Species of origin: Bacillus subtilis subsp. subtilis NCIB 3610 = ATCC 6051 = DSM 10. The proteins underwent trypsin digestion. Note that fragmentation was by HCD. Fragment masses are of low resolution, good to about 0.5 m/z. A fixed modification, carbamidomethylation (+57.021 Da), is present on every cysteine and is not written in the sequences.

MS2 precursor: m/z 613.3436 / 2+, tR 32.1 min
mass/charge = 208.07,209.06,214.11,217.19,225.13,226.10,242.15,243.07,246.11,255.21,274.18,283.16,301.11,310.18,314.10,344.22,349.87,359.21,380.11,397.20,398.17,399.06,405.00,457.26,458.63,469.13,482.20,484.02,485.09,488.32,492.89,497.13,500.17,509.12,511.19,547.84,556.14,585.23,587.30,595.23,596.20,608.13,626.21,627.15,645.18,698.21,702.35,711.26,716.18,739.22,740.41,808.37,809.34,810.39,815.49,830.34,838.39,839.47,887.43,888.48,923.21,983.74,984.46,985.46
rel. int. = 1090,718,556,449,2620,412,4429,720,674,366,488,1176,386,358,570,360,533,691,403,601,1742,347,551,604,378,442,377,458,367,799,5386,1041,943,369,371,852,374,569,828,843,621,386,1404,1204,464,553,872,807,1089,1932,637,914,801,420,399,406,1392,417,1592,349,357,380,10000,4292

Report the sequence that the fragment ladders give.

Neutral mass 1224.673 Da (precursor m/z 613.3436, 2+).

y series | from C-terminus | start H2O + H+ (19.018):
y2 246.11: +227.09 = a gap (could be A + R, or K/Q + V, or L/I + N, in either order)
y3 359.21: +113.10 = L/I
y4 488.32: +129.11 = E
y5 587.30: +98.98 = V
y6 702.35: +115.05 = D
y7 830.34: +127.99 = K/Q
y8 887.43: +57.09 = G
y9 984.46: +97.03 = P
The gap from the last y ion to the whole peptide (MH+) is 241.22, which corresponds to a gap (could be K/Q + L/I, in either order)

These singly charged ions give only part of the sequence: [241.22]PG(K/Q)DVEL[227.09]. L is written for L/I.

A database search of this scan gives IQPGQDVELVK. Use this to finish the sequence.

241.22 = IQ (calculated 241.143)
227.09 = VK (calculated 227.163)
Calculated mass 1224.671 Da; observed 1224.673 Da.

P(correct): 99%
Assignments: y9 = 984.46; y9^2+ = 492.89; b2 = 242.15; y9 isotope = 985.46; b2-NH3 = 225.13; y8 = 887.43; y6 = 702.35; y10-H2O^2+ = 547.84; y5 = 587.30; y4 = 488.32; y3 = 359.21; y2 = 246.11; a2 = 214.11; y7 = 830.34; y8 isotope = 888.48